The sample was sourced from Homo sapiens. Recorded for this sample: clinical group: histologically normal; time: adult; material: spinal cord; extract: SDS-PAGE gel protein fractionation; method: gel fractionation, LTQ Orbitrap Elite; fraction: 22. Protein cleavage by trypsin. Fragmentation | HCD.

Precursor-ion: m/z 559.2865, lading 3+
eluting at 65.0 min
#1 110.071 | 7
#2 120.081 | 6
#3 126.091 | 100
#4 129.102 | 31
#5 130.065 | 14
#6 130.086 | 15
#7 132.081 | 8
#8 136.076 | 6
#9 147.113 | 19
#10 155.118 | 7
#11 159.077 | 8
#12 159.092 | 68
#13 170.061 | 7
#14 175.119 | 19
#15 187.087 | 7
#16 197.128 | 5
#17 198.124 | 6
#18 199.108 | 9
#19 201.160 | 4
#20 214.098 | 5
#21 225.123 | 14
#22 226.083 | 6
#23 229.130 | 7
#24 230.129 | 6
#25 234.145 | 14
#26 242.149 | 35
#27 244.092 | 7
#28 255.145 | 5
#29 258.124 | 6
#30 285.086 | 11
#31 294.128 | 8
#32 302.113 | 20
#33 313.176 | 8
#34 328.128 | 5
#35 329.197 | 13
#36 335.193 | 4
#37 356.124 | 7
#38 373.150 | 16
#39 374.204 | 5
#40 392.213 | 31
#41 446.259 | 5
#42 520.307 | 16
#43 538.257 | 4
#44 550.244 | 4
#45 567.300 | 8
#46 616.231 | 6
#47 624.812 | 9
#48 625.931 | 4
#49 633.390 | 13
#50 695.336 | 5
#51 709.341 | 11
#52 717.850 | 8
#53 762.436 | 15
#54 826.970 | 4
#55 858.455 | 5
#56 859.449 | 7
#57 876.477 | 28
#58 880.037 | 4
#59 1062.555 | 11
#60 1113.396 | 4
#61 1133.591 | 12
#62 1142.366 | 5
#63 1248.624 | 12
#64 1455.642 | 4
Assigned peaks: 147.113 y1 +K; 234.145 y2 +S; 335.193 y3 +T; 392.213 y4 +G; 520.307 y5 +K; 633.390 y6 +L; 762.436 y7 +E; 876.477 y8 +N; 1062.555 y9 +W; 1133.591 y10 +A; 567.300 y10^2+; 1248.624 y11 +D; 624.812 y11^2+; 717.850 y12^2+ +W; 242.149 b2 +[Acetyl]-AK; 129.102 y1-H2O; 130.086 y1-NH3; 159.092 y3-H2O^2+; 374.204 y4-H2O; 859.449 y8-NH3; 709.341 y12-NH3^2+; 225.123 b2-NH3; 159.077 GT internal; 226.083 NE-H2O internal; 230.129 AW-CO internal; 244.092 NE internal; 258.124 AW internal; 302.113 WD internal; 373.150 WDA internal
Sequence: [Acetyl]-AKWDAWNELKGTSK, probability 0.99
Modifications: acetylation on the N-terminus; Elemental formula: C76H114N20O23; Calculated mass: 1674.8366 Da; Precursor error: +0.7 ppm; Bonds covered: 12 of 13; Protein match: Acyl-CoA-binding protein (DBI, P07108); Protein positions: 54-67; Taxon: Homo sapiens; Measured neutral mass: 1674.838 Da